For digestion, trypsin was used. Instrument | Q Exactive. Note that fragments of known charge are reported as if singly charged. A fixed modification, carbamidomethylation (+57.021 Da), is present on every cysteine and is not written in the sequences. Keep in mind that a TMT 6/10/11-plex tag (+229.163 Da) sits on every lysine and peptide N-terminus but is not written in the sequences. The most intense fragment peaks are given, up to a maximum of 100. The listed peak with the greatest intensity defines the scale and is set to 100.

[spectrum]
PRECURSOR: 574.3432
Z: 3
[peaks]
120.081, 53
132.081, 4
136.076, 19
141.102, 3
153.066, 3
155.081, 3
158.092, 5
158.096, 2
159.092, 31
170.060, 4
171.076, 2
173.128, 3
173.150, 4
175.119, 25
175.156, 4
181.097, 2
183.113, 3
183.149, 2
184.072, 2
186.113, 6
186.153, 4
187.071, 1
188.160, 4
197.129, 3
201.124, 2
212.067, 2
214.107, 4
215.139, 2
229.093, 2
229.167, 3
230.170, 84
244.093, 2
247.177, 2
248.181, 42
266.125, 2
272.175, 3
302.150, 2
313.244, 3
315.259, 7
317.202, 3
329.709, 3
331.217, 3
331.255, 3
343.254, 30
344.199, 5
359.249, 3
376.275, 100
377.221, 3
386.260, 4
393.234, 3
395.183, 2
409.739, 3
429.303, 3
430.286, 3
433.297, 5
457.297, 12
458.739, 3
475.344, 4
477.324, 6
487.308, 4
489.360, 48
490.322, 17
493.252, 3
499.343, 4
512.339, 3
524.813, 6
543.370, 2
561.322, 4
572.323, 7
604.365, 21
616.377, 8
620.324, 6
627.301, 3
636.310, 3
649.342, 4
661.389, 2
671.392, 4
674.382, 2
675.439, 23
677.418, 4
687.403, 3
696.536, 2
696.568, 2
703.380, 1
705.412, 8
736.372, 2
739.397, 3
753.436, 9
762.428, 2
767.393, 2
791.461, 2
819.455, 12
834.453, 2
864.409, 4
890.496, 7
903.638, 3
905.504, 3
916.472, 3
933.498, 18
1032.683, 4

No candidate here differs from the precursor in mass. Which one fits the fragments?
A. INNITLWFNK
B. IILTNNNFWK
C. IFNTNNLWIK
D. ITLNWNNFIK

C

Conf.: 99%
Annotation: 120.081 F immonium, 159.092 W immonium, 229.093 int(NN), 230.170 whole tag, 315.259 a1, 329.709 y3-NH3(2+), 343.254 b1, 359.249 y1-NH3, 376.275 y1, 489.360 y2, 490.322 b2, 604.365 b3, 675.439 y3, 677.418 a4, 687.403 b4-H2O, 705.412 b4, 791.461 a5, 819.455 b5, 905.504 a6, 916.472 b6-NH3, 933.498 b6